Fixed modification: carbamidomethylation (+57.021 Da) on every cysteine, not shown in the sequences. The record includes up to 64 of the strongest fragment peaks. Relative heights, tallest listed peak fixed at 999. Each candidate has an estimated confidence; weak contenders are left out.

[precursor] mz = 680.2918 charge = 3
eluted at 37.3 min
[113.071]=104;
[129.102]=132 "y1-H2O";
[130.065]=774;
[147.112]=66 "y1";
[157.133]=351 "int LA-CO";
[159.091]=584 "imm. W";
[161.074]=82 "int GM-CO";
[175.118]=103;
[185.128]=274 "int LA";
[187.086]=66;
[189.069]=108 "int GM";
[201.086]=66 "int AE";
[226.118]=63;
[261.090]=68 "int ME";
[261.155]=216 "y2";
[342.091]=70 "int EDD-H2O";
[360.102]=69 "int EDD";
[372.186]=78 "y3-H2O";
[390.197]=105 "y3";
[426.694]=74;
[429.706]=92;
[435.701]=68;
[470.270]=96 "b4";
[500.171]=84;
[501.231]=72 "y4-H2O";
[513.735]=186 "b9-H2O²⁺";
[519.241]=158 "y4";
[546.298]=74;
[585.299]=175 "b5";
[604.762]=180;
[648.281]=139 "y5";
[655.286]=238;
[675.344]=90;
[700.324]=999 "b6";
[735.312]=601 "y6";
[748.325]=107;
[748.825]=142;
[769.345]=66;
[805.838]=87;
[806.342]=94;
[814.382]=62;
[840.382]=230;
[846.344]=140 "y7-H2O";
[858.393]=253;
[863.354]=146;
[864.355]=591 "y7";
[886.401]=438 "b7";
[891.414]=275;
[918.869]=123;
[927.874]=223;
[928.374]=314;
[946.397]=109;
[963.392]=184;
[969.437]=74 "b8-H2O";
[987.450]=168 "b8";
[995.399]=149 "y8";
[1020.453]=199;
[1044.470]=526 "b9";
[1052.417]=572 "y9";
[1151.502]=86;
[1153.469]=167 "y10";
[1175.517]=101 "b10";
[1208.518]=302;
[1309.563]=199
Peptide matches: {"RLAEDDWTGMESEEENK": 0.99}
Source protein: Snurportin-1 (SNUPN, O95149); Protein's organism: Homo sapiens; Residues the ladder does not order: R1-E4

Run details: Sample organism: Homo sapiens. Protein cleavage by trypsin. Fragmentation mode: HCD.